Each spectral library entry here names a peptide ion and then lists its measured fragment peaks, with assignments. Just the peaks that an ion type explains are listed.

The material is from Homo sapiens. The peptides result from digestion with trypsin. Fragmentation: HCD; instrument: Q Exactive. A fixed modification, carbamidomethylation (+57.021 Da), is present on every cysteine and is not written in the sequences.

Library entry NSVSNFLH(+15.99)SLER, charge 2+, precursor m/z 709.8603
110.072 ... 9 "Imm-H"
120.081 ... 16 "Imm-F"
159.114 ... 5 "int SV-CO"
169.098 ... 3 "int SV-H2O"
174.089 ... 11 "a2"
175.120 ... 19 "y1"
184.073 ... 6 "b2-H2O"
187.109 ... 5 "int SV"
201.126 ... 4 "int SL"
202.084 ... 30 "b2"
283.143 ... 18 "b3-H2O"
284.127 ... 6 "b3-NH3"
301.153 ... 16 "b3"
459.248 ... 5 "y7++"
504.282 ... 7 "y4"
640.316 ... 8 "y5-NH3"
649.298 ... 3 "b6"
657.334 ... 18 "y5"
770.411 ... 32 "y6"
917.491 ... 33 "y7"
1031.535 ... 31 "y8"
1100.552 ... 4 "y9-H2O"
1101.538 ... 14 "y9-NH3"
1118.563 ... 100 "y9"
1217.630 ... 12 "y10"
Estimated confidence: very likely

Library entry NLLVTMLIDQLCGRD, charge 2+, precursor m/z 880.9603
183.115 ... 5 "int VT-H2O"
200.141 ... 52 "a2"
201.124 ... 24 "int VT"
216.100 ... 7 "int DQ-CO"
228.135 ... 55 "b2"
229.118 ... 10 "int ID"
244.094 ... 5 "int DQ"
313.227 ... 10 "a3"
341.222 ... 61 "b3"
347.169 ... 9 "y3"
440.291 ... 10 "b4"
507.203 ... 13 "y4"
523.326 ... 8 "b5-H2O"
541.335 ... 8 "b5"
620.289 ... 9 "y5"
654.363 ... 10 "b6-H2O"
731.321 ... 6 "y6-NH3"
748.343 ... 35 "y6"
863.370 ... 46 "y7"
976.459 ... 51 "y8"
1089.544 ... 40 "y9"
1220.594 ... 33 "y10"
1321.633 ... 100 "y11"
1420.706 ... 48 "y12"
1533.774 ... 18 "y13"
Estimated confidence: near certain